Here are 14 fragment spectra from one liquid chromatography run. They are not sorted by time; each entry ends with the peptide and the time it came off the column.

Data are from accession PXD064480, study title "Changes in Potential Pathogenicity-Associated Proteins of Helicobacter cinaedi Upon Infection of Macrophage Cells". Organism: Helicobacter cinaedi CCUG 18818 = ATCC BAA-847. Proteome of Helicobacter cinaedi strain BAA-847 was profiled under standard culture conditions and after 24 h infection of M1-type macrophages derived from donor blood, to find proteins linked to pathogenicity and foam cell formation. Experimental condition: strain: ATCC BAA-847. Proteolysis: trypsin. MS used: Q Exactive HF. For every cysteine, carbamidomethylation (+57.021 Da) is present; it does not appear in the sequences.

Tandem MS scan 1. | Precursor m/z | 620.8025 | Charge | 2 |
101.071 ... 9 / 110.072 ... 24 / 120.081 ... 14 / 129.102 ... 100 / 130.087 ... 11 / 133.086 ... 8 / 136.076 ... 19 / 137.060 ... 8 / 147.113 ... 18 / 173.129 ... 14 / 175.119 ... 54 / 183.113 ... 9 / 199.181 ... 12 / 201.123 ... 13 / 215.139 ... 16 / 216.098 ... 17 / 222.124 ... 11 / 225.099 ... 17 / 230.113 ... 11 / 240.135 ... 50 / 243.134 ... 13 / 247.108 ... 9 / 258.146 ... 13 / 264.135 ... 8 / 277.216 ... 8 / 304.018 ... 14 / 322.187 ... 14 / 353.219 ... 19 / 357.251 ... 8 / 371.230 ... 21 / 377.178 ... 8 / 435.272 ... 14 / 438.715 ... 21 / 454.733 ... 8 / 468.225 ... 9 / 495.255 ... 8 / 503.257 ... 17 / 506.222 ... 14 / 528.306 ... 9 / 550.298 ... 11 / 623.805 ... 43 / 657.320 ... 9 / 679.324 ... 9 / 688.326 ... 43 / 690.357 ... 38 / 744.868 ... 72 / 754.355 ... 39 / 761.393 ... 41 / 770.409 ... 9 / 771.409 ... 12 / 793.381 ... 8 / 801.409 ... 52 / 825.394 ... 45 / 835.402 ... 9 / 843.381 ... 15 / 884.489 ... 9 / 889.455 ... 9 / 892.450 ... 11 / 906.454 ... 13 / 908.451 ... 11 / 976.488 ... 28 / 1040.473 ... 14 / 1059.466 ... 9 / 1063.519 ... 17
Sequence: LSSQAGM[Oxidation]DIFR - 99%
Explained peaks:
101.071,imm Q
120.081,imm F
173.129,a2+
175.119,y1+
183.113,b2-H2O+
201.123,b2+
322.187,y2+
435.272,y3+
468.225,y8-H2O++
550.298,y4+
679.324,y5-H2O+
690.357,y6-CH4SO+
754.355,y6+
761.393,y7-CH4SO+
825.394,y7+
889.455,y8-CH4SO+
976.488,y9-CH4SO+
1040.473,y9+
1063.519,y10-CH4SO+
RT: 63.8 min

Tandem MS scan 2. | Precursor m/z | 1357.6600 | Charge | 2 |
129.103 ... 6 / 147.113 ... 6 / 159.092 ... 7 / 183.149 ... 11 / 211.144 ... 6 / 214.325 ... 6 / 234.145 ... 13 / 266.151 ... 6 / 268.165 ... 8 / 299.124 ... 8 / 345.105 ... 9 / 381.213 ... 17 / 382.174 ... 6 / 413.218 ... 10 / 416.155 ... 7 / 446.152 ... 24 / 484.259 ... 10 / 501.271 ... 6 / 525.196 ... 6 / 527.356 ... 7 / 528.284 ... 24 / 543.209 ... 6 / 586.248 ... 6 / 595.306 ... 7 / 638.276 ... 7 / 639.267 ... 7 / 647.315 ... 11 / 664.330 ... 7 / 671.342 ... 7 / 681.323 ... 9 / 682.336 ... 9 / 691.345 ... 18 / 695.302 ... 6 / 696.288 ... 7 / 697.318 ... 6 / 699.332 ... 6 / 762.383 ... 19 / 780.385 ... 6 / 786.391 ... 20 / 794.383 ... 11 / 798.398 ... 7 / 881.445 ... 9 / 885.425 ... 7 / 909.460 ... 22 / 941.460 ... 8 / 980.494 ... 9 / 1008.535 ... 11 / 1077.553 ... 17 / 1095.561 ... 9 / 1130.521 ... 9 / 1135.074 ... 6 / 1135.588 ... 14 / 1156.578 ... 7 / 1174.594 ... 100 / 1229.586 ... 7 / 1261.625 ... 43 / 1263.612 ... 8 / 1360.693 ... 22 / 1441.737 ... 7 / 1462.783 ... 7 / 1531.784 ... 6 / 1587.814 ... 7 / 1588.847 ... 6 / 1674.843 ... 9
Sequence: DDNTPIGPTESGGIVSPPAFAYFFSK - 99%
Explained peaks:
129.103,y1-H2O+
147.113,y1+
183.149,internal PI-CO
211.144,internal PI
234.145,y2+
266.151,internal PPA
268.165,internal PIG
345.105,b3+
381.213,y3+
382.174,internal FAY
413.218,internal PPAF
446.152,b4+
484.259,internal PPAFA
525.196,b5-H2O+
528.284,y4+
543.209,b5+
595.306,internal PIGPTE
638.276,b6-H2O+
639.267,b6-NH3+
647.315,internal PPAFAY
691.345,y5+
695.302,b7-H2O+
696.288,b7-NH3+
762.383,y6+
909.460,y7+
980.494,y8+
1077.553,y9+
1135.074,y22++
1156.578,y10-H2O+
1174.594,y10+
1261.625,y11+
1360.693,y12+
1587.814,y15+
1674.843,y16+
RT: 125.7 min

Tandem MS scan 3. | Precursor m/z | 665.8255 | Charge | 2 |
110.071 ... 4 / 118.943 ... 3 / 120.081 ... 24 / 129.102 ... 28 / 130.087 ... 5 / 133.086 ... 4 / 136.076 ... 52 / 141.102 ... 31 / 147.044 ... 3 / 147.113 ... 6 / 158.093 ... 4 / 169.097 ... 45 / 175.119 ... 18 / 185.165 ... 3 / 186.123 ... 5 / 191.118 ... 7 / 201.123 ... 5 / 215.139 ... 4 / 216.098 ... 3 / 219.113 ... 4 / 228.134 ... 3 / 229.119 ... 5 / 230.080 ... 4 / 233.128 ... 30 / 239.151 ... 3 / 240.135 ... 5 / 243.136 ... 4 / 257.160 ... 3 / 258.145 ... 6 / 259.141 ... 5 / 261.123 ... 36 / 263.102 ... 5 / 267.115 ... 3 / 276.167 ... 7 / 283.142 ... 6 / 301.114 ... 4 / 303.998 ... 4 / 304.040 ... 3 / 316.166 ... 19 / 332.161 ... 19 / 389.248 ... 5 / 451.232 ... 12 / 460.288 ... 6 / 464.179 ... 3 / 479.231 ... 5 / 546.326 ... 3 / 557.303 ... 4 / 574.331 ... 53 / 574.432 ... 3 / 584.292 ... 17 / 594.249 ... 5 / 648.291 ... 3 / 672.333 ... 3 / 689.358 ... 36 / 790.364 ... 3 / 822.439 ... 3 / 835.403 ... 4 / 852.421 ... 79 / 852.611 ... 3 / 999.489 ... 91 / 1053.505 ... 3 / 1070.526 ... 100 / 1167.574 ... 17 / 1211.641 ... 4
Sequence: YPAFYDNAITR - 99%
Explained peaks:
120.081,imm F
136.076,imm Y
141.102,internal PA-CO
158.093,y1-NH3+
169.097,internal PA
175.119,y1+
191.118,internal AF-CO
215.139,internal IT
219.113,internal AF
233.128,a2+
259.141,y2-NH3+
261.123,b2+
276.167,y2+
301.114,internal DNA
316.166,internal PAF
332.161,b3+
389.248,y3+
451.232,a4+
460.288,y4+
464.179,internal YDNA
479.231,b4+
557.303,y5-NH3+
574.331,y5+
584.292,y10++
672.333,y6-NH3+
689.358,y6+
835.403,y7-NH3+
852.421,y7+
999.489,y8+
1053.505,y9-NH3+
1070.526,y9+
1167.574,y10+
RT: 83.9 min

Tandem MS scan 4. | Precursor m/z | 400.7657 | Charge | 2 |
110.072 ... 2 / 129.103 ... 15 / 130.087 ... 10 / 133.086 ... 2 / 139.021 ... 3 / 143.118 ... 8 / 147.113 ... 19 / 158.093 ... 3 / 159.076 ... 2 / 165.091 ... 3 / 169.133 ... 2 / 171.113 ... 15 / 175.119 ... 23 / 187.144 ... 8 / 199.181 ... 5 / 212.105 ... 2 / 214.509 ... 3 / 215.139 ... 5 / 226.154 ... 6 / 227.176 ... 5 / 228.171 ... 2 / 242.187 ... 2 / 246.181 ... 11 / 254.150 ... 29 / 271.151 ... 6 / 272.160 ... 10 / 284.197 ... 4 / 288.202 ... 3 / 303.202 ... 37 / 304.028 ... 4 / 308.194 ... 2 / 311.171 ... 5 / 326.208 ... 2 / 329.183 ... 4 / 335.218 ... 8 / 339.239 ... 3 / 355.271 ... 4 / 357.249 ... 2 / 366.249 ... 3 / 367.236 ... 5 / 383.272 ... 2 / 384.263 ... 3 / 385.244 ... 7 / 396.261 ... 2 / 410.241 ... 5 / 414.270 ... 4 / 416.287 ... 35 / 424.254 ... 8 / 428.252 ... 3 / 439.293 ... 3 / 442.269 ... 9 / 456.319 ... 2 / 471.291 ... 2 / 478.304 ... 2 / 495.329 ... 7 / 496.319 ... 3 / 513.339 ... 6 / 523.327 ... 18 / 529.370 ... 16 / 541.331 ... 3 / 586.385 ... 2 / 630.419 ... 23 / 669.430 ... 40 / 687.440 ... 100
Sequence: IGTLLGVK - 99%
Explained peaks:
129.103,y1-H2O+
130.087,y1-NH3+
143.118,a2+
147.113,y1+
159.076,internal GT
171.113,b2+
187.144,internal TL-CO
199.181,internal LL-CO
215.139,internal TL
227.176,internal LL
228.171,y2-H2O+
246.181,y2+
254.150,b3-H2O+
272.160,b3+
284.197,internal LLG
303.202,y3+
335.218,y7-H2O++
357.249,a4+
367.236,b4-H2O+
385.244,b4+
416.287,y4+
529.370,y5+
630.419,y6+
669.430,y7-H2O+
687.440,y7+
RT: 65.0 min

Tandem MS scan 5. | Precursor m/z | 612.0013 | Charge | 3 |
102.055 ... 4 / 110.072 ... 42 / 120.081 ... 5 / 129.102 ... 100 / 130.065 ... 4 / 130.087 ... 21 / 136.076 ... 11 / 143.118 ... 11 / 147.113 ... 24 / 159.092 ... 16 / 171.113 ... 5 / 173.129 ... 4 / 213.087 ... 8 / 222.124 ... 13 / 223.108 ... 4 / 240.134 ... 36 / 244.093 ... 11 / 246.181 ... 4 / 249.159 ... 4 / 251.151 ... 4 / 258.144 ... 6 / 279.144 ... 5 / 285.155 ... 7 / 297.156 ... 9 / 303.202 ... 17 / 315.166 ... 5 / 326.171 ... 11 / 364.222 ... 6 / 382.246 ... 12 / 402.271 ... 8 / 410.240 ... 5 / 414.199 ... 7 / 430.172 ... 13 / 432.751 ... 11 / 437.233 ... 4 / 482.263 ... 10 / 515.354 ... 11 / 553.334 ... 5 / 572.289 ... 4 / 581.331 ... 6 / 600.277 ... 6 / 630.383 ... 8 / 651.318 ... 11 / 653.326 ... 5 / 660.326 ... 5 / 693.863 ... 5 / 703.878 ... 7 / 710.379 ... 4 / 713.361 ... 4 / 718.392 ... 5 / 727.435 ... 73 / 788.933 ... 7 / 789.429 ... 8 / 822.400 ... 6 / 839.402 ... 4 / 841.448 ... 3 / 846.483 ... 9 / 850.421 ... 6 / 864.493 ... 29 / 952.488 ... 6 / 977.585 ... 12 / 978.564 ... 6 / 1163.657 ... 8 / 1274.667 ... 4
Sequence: EKGINEWIHPDIVGVK - 99%
Explained peaks:
102.055,a1+
110.072,imm H
129.102,y1-H2O+
130.087,y1-NH3+
143.118,internal GI-CO
147.113,y1+
159.092,imm W
171.113,internal GI
213.087,internal PD
240.134,b2-H2O+
244.093,internal NE
246.181,y2+
251.151,internal IH
258.144,b2+
285.155,internal GIN
297.156,b3-H2O+
303.202,y3+
315.166,b3+
326.171,internal PDI
364.222,y7++
402.271,y4+
410.240,b4-H2O+
414.199,internal GINE
430.172,internal NEW
432.751,y8++
482.263,internal PDIVG
515.354,y5+
581.331,internal PDIVGV
630.383,y6+
651.318,b11-H2O++
653.326,b6-H2O+
660.326,b11++
703.878,y12++
727.435,y7+
788.933,y14++
789.429,y14++ M+1
839.402,b7-H2O+
846.483,y8-H2O+
864.493,y8+
952.488,b8-H2O+
977.585,y9+
1163.657,y10+
RT: 88.2 min

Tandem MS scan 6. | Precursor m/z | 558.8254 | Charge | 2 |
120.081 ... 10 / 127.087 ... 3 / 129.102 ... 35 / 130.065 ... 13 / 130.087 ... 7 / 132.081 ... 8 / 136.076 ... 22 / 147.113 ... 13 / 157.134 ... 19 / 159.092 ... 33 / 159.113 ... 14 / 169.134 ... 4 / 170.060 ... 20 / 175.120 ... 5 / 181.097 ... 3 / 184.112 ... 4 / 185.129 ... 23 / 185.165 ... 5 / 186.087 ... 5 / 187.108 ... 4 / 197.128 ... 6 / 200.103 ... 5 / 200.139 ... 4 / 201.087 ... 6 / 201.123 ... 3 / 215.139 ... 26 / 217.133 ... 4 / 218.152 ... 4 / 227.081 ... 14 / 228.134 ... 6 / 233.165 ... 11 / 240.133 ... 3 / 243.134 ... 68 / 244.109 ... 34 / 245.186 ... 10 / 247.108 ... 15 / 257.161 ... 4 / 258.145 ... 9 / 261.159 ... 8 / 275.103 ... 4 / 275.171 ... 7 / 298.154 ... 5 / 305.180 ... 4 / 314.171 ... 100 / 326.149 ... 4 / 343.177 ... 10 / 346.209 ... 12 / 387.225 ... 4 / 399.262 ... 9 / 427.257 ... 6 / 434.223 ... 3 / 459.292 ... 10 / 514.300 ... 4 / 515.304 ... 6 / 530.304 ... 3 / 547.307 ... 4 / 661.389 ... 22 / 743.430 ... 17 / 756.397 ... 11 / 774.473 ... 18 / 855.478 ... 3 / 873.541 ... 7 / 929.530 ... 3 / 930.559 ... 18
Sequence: WGVITTLAQK - 99%
Explained peaks:
129.102,y1-H2O+
130.087,y1-NH3+
147.113,y1+
159.092,imm W
244.109,b2+
257.161,y2-H2O+
258.145,y2-NH3+
275.171,y2+
343.177,b3+
346.209,y3+
387.225,internal TTLA
459.292,y4+
661.389,y6+
774.473,y7+
873.541,y8+
930.559,y9+
RT: 88.1 min

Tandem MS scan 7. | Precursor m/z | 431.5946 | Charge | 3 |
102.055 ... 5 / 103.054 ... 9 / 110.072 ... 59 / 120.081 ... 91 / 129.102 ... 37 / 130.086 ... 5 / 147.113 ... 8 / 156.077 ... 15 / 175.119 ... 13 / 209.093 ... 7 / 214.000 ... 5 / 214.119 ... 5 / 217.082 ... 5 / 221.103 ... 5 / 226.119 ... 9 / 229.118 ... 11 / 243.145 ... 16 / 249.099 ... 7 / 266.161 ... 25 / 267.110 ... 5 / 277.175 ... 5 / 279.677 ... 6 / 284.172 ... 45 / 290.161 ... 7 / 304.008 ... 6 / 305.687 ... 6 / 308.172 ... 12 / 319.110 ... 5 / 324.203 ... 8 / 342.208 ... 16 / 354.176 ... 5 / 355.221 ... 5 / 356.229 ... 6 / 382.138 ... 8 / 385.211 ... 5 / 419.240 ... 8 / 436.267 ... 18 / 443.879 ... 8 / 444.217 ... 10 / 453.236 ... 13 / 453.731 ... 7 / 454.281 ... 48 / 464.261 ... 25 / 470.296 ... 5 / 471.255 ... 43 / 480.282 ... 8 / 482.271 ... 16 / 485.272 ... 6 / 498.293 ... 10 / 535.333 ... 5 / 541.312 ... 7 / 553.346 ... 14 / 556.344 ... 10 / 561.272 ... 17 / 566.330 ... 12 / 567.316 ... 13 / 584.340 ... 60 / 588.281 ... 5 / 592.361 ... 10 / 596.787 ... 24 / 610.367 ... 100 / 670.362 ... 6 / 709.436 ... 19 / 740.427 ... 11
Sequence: NKVEIVGVGLHK - 99%
Explained peaks:
102.055,imm E
110.072,imm H
129.102,y1-H2O+
130.086,y1-NH3+
147.113,y1+
214.119,internal GVG
226.119,b2-NH3+
229.118,internal VE
243.145,b2+
266.161,y2-H2O+
277.175,y5++
284.172,y2+
305.687,y6++
308.172,internal GLH
324.203,b3-H2O+
355.221,y7++
436.267,y4-H2O+
454.281,y4+
470.296,internal KVEI
471.255,b4+
553.346,y5+
556.344,a5+
566.330,b5-H2O+
567.316,b5-NH3+
584.340,b5+
610.367,y6+
709.436,y7+
740.427,b7+
RT: 47.7 min

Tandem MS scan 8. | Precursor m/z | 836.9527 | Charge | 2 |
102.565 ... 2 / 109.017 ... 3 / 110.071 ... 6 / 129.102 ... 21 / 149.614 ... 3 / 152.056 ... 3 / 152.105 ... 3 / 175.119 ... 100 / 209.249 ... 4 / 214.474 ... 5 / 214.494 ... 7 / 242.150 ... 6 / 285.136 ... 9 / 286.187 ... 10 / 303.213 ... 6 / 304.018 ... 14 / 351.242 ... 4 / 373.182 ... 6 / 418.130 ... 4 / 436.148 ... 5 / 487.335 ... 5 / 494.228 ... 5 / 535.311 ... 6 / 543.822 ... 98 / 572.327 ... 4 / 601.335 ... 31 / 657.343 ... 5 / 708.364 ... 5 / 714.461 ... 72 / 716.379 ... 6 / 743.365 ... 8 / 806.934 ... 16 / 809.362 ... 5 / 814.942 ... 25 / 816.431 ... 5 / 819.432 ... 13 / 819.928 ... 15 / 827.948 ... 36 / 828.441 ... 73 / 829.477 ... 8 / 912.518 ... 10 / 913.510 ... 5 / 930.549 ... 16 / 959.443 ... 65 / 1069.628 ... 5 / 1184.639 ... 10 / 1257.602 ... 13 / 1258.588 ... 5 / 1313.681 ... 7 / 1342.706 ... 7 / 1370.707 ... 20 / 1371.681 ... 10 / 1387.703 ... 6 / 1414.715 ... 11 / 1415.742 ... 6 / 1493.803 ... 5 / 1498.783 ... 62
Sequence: GAITEDRTDLNALKR - 99%
Explained peaks:
175.119,y1+
242.150,b3+
286.187,y2-NH3+
303.213,y2+
373.182,internal DRT
487.335,y4+
535.311,y9-NH3++
543.822,y9++
601.335,y10++
657.343,y11-NH3++
714.461,y6+
716.379,y12++
743.365,b7+
827.948,prec-H2O++
828.441,prec-NH3++
912.518,y8-H2O+
913.510,y8-NH3+
959.443,b9+
1184.639,y10-NH3+
1257.602,b12+
1313.681,y11-NH3+
1414.715,y12-NH3+
1498.783,b14+
RT: 50.5 min

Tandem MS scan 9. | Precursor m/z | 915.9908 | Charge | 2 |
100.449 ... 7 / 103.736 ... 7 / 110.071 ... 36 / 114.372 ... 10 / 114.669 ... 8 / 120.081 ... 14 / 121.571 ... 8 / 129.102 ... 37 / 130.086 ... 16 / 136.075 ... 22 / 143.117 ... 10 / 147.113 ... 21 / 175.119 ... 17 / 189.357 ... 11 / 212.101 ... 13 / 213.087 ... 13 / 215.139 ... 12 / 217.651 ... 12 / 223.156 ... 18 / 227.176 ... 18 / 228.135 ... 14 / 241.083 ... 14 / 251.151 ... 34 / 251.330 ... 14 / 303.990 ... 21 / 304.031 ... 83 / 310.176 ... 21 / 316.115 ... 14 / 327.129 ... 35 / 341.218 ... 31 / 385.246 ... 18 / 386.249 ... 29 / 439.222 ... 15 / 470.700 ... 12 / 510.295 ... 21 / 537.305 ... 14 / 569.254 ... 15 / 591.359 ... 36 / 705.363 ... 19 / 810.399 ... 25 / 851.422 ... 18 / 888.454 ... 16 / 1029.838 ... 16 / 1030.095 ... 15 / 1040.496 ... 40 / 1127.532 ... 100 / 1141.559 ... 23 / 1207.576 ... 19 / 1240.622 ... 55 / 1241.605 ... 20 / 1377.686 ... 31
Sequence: LLNLHISPYEIEYAR - 99%
Explained peaks:
110.071,imm H
136.075,imm Y
175.119,y1+
227.176,b2+
341.218,b3+
591.359,b5+
1040.496,y8+
1127.532,y9+
1240.622,y10+
1377.686,y11+
RT: 107.6 min

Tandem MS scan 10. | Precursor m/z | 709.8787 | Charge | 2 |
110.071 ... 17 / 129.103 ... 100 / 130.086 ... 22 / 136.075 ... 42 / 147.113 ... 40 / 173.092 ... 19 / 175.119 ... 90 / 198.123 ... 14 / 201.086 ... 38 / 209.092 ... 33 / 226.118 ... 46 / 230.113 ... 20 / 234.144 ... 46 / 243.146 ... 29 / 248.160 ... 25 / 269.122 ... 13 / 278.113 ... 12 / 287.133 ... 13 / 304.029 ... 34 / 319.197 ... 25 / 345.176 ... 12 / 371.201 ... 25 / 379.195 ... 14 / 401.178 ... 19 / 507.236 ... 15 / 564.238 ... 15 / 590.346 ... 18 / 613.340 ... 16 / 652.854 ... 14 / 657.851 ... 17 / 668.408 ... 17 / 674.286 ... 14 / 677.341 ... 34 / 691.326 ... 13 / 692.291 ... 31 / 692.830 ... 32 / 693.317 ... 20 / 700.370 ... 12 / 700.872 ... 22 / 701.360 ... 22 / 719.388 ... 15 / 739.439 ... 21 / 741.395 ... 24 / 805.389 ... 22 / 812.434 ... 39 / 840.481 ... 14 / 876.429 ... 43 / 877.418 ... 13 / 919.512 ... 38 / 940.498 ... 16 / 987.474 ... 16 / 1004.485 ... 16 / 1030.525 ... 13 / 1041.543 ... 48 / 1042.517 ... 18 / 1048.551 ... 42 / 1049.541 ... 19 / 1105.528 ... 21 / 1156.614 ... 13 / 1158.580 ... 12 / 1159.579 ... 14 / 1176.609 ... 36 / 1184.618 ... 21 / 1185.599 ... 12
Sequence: NKQESLESALATK - 99%
Explained peaks:
129.103,y1-H2O+
130.086,y1-NH3+
147.113,y1+
226.118,b2-NH3+
243.146,b2+
248.160,y2+
319.197,y3+
371.201,b3+
590.346,y6+
652.854,y12++
700.370,b6+
700.872,prec-H2O++
701.360,prec-NH3++
719.388,y7+
919.512,y9+
987.474,b9+
1030.525,y10-H2O+
1048.551,y10+
1158.580,y11-H2O+
1159.579,y11-NH3+
1176.609,y11+
RT: 48.6 min

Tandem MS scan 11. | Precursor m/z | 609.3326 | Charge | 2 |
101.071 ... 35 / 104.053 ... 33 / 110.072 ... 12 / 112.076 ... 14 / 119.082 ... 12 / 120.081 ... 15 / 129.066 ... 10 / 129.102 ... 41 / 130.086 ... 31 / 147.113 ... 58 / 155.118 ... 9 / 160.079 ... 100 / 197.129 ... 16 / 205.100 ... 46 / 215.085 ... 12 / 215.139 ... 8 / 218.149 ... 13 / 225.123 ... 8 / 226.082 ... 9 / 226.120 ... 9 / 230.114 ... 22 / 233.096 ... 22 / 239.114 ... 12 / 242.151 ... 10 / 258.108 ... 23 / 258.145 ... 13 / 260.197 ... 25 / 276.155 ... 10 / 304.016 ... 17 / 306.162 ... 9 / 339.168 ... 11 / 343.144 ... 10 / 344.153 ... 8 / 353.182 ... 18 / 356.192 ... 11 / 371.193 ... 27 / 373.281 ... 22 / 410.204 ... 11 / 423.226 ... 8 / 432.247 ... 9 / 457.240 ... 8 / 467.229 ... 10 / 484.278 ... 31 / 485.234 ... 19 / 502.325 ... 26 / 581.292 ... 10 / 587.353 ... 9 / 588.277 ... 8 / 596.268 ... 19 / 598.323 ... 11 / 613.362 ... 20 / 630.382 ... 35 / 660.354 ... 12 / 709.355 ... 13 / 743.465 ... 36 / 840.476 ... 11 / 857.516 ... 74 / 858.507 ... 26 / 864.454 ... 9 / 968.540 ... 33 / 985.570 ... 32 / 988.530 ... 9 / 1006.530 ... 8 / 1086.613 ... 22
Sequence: MTQNLQELIK - 99%
Explained peaks:
101.071,imm Q
104.053,imm M
129.102,y1-H2O+
130.086,y1-NH3+
147.113,y1+
205.100,a2+
215.085,b2-H2O+
230.114,internal TQ
233.096,b2+
242.151,internal LQ
258.108,internal QE
260.197,y2+
343.144,b3-H2O+
353.182,internal LQE-H2O
356.192,internal QNL
371.193,internal LQE
373.281,y3+
457.240,internal TQNL
484.278,y8-H2O++
485.234,internal NLQE
502.325,y4+
588.277,b5+
613.362,y5-NH3+
630.382,y5+
743.465,y6+
840.476,y7-NH3+
857.516,y7+
968.540,y8-NH3+
985.570,y8+
1086.613,y9+
RT: 79.5 min

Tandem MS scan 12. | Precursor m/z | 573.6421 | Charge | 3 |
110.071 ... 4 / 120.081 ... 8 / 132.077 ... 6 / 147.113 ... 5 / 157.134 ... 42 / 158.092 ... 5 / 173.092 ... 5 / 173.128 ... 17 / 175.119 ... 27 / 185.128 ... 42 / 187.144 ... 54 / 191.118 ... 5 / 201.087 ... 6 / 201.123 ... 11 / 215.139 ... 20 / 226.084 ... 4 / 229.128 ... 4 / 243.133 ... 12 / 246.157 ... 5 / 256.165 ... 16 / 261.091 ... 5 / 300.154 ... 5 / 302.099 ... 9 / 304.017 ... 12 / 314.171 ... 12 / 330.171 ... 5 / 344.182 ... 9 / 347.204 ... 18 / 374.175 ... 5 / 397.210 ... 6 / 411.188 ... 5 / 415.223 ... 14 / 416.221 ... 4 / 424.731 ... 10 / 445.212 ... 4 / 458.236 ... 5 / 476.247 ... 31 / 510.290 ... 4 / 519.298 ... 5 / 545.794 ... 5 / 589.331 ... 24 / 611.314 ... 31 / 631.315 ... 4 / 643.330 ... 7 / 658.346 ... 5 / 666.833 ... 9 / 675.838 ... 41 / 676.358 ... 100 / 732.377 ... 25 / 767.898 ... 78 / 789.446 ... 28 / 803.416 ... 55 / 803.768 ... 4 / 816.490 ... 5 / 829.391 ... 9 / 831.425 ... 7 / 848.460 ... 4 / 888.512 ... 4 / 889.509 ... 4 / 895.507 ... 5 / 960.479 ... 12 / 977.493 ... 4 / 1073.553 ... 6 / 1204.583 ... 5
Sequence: IAAIEMIESLESTRR - 99%
Explained peaks:
157.134,a2+
158.092,y1-NH3+
173.128,internal SL-CO
175.119,y1+
185.128,b2+
201.123,internal SL
215.139,internal IE-CO
243.133,internal IE
256.165,b3+
261.091,internal EM
314.171,internal AIE
374.175,internal IEM
416.221,y7-NH3++
424.731,y7++
445.212,internal AIEM
519.298,y4+
545.794,y9++
611.314,y10++
631.315,y5-NH3+
666.833,y11-H2O++
675.838,y11++
732.377,y12++
767.898,y13++
803.416,y14++
831.425,y7-NH3+
848.460,y7+
960.479,y8-NH3+
977.493,y8+
1073.553,y9-NH3+
RT: 112.1 min

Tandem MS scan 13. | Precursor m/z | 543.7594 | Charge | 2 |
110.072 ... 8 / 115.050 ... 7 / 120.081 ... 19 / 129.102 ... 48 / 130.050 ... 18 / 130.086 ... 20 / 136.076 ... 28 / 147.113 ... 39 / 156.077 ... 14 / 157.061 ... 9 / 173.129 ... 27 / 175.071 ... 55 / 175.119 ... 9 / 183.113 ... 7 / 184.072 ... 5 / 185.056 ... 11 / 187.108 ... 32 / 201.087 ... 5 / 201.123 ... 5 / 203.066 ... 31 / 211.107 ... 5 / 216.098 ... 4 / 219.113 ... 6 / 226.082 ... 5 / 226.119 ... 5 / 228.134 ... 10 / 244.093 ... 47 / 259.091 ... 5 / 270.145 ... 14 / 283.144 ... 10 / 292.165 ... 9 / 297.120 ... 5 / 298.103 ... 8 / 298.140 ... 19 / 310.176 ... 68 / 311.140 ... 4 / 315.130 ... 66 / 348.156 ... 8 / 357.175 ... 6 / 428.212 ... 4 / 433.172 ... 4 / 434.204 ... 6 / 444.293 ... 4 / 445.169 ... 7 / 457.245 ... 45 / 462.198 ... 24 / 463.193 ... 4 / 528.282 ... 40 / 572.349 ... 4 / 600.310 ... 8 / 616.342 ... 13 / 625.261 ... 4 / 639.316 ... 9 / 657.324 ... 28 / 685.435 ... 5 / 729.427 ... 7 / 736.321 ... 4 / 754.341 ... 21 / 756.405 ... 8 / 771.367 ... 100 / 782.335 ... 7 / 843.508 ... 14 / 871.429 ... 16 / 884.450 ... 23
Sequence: DSINEAFYK - 99%
Explained peaks:
120.081,imm F
129.102,y1-H2O+
130.086,y1-NH3+
136.076,imm Y
147.113,y1+
173.129,internal SI-CO
175.071,a2+
183.113,internal SI-H2O
185.056,b2-H2O+
201.087,internal EA
201.123,internal SI
203.066,b2+
216.098,internal NE-CO
219.113,internal AF
226.082,internal NE-H2O
228.134,internal IN
244.093,internal NE
283.144,internal FY-CO
292.165,y2-H2O+
297.120,internal NEA-H2O
298.140,b3-H2O+
310.176,y2+
311.140,internal FY
315.130,internal NEA
348.156,internal EAF
357.175,internal INE
428.212,internal INEA
457.245,y3+
462.198,internal NEAF
528.282,y4+
639.316,y5-H2O+
657.324,y5+
754.341,y6-NH3+
771.367,y6+
884.450,y7+
RT: 66.0 min

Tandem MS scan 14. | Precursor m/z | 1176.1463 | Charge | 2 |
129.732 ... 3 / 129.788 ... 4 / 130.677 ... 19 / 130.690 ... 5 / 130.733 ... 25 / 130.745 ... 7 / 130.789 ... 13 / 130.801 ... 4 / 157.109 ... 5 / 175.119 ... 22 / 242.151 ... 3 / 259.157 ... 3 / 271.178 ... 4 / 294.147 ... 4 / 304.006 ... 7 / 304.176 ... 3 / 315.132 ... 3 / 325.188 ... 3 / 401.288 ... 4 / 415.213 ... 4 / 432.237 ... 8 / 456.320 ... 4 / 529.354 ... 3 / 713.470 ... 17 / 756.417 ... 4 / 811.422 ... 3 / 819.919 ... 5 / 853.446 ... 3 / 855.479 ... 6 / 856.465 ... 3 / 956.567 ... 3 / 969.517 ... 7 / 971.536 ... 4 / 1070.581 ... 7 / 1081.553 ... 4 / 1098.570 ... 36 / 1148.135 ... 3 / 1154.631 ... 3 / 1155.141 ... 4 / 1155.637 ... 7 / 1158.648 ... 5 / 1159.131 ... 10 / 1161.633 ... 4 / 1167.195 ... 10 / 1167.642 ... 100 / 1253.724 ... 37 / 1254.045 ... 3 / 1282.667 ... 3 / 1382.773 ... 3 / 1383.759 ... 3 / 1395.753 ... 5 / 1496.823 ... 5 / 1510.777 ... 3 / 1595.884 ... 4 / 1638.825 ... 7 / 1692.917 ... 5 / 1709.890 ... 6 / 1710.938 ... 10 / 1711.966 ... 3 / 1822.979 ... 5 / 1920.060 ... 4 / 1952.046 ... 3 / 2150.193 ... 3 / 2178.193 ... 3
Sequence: RFQPINVNEPSINEALQILR - 99%
Explained peaks:
157.109,y1-H2O+
175.119,y1+
242.151,internal LQ
271.178,y2-NH3+
304.176,b2+
315.132,internal NEA
325.188,internal PIN
401.288,y3+
415.213,b3-NH3+
432.237,b3+
529.354,y4+
713.470,y6+
756.417,b6+
819.919,b14++
855.479,b7+
956.567,y8+
969.517,b8+
1070.581,a9+
1081.553,b9-NH3+
1098.570,b9+
1167.642,prec-NH3++
1253.724,y11+
1282.667,b11+
1382.773,y12+
1395.753,b12+
1496.823,y13+
1595.884,y14+
1638.825,b14+
1692.917,y15-NH3+
1709.890,b15+
1822.979,b16+
1920.060,y17+
2178.193,y19-NH3+
RT: 115.4 min